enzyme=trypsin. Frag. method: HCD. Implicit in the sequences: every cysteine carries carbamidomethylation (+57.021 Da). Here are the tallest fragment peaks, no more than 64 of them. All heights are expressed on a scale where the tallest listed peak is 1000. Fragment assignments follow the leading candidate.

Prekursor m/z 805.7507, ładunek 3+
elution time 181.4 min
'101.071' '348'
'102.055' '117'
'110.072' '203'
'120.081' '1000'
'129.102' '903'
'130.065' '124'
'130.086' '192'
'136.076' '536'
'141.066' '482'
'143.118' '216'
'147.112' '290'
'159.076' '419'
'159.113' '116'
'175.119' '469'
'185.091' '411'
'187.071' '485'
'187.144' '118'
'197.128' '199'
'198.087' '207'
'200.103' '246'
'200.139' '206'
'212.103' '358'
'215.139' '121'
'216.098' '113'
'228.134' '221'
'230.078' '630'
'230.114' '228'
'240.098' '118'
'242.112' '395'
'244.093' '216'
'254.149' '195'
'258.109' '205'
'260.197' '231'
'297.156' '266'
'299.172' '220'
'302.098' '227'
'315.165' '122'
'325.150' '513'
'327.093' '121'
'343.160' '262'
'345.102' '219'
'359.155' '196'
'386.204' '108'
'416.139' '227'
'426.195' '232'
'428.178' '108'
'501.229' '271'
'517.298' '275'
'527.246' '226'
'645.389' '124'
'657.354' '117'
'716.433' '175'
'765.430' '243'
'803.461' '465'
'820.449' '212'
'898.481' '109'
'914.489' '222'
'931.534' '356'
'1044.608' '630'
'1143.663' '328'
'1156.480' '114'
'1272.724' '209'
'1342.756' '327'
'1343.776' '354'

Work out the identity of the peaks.
147.112  y1
260.197  y2
517.298  y4
645.389  y5
716.433  y6
803.461  y7
931.534  y8
1044.608  y9
1143.663  y10
1342.756  y12
187.071  b2
302.098  b3
416.139  b5
129.102  y1-H2O
130.086  y1-NH3
914.489  y8-NH3
820.449  y15-NH3++
159.076  a2
228.134  internal-GGL
230.078  internal-DGG
297.156  internal-QSV-H2O
299.172  internal-VAQ
315.165  internal-QSV
343.160  internal-DGGL
345.102  internal-DDGG
359.155  internal-TEQ
386.204  internal-KEQ
101.071  immonium Q
102.055  immonium E

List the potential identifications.
ADDGGLTEQSVAQVLQSAKEQIK
Est. probability: 99%
Close rivals: none in contention

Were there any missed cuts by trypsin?
1, C-terminal to K19.

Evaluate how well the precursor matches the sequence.
theoretical_mz=805.7502; error=+0.6 ppm.